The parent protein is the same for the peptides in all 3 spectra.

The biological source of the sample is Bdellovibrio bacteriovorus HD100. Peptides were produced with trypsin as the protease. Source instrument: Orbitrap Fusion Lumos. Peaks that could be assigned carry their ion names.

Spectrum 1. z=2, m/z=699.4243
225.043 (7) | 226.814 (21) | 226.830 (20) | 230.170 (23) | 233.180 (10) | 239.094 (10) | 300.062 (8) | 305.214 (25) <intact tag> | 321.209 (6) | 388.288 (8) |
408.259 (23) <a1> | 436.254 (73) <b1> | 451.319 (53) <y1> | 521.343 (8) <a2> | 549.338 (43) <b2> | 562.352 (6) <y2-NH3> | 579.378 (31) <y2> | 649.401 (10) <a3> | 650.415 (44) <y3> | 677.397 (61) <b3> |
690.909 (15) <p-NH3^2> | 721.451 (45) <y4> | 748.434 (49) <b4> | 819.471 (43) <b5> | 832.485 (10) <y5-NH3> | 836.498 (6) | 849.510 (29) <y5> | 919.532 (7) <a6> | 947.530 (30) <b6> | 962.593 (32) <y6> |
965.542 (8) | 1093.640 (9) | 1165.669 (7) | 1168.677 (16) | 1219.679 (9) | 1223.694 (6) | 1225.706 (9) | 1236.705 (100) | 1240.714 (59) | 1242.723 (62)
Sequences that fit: {"(tmtpro)-MLQAAQK(tmtpro)": "confident, 99%"}

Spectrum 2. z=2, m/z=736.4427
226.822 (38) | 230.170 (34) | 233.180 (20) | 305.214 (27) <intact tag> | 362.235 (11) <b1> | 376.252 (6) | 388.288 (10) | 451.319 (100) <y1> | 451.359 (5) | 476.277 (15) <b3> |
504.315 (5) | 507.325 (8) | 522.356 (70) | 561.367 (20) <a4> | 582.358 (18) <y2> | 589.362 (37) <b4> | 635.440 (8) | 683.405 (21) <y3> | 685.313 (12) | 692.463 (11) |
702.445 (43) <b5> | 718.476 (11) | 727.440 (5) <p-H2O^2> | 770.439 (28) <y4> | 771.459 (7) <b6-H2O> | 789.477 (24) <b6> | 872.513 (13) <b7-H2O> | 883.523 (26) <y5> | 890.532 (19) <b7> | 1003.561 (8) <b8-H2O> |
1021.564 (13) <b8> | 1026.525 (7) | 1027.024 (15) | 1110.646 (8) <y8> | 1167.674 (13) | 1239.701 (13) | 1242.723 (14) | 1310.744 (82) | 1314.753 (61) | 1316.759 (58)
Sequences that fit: {"(tmtpro)-GGGILSTMK(tmtpro)": "confident, 99%"}

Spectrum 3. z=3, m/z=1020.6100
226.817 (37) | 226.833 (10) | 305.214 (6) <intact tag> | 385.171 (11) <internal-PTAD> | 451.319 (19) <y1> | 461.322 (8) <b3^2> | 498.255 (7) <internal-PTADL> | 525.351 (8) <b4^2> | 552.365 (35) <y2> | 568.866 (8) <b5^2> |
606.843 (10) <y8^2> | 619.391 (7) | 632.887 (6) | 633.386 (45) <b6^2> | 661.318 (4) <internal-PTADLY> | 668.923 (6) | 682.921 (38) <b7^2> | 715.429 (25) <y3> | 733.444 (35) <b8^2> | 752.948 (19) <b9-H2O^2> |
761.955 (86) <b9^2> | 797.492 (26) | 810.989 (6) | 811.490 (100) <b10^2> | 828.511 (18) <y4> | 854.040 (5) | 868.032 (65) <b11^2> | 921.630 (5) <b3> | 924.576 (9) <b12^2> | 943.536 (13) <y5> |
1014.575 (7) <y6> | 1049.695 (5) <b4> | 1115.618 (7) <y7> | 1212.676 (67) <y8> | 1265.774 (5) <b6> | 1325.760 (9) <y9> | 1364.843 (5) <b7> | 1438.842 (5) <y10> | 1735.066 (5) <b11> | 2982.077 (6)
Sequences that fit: {"(tmtpro)-K(tmtpro)LAQSEVTGVLLPTADLYTK(tmtpro)": "confident, 99%"}

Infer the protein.
Imidazolonepropionase (hutI, Q6MJP9).

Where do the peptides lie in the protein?
GGGILSTMK (120-128), MLQAAQK (173-179), KLAQSEVTGVLLPTADLYTK (291-310).

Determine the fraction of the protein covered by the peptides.
The protein has 423 residues and they cover 36 of them (9%).